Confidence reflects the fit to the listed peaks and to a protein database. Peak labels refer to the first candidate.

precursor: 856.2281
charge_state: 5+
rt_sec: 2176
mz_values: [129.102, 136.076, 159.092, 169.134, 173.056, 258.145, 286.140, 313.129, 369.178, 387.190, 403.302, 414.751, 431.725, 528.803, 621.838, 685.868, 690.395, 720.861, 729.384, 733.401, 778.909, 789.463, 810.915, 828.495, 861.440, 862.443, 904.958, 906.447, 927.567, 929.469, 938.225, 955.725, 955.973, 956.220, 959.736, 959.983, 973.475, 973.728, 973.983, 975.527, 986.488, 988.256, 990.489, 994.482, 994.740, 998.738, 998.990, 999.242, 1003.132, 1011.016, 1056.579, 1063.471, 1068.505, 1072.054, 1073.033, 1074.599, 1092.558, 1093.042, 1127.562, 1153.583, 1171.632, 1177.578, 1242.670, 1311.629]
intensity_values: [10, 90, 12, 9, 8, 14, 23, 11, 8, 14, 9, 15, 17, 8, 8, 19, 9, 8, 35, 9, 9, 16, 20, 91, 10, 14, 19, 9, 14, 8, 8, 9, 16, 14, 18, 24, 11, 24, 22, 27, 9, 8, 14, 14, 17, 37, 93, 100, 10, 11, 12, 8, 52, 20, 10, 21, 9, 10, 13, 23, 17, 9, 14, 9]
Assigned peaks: 403.30 [y3], 828.50 [y7], 414.75 [y7^2], 927.57 [y8], 528.80 [y9^2], 1242.67 [y11], 621.84 [y11^2], 685.87 [y13^2], 729.38 [y14^2], 810.92 [y15^2], 861.44 [y16^2], 904.96 [y17^2], 986.49 [y18^2], 1003.13 [y27^3], 1068.51 [y29^3], 173.06 [b2], 286.14 [b3], 387.19 [b4], 862.44 [b8], 431.73 [b8^2], 975.53 [b9], 1074.60 [b10], 1072.05 [b20^2], 1153.58 [b21^2], 129.10 [y1-H2O], 369.18 [b4-H2O], 1056.58 [b10-H2O], 258.15 [a3], 136.08 [Y immonium]
Best match: DGITATFRIVPVSGVEHAEYYYSTYSGAADEVPVNDKKK - 0.99
Molecular formula: C192H290N48O63 | Precursor mass error: +1.8 ppm | Share of listed intensity explained: 50% | Backbone bonds with an ion: 19 of 38 | Order taken from the database: D1-G2, A5-R8, P11-V12, S13-Y20, G27-A28, A29-D30, P33-D36

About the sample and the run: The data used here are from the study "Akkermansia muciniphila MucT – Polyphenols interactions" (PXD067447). Species of origin: Akkermansia muciniphila ATCC BAA-835. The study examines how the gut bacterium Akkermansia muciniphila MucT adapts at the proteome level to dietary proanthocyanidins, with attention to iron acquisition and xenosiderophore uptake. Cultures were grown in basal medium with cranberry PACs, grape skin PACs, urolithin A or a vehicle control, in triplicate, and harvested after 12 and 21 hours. Experimental condition: strain: MucT (ATCC BAA-835); material: cells; medium: basal medium; treatment: vehicle control; time: 12 h. The peptides come from proteins digested with trypsin. Run on Orbitrap Exploris 480, fragmented with HCD.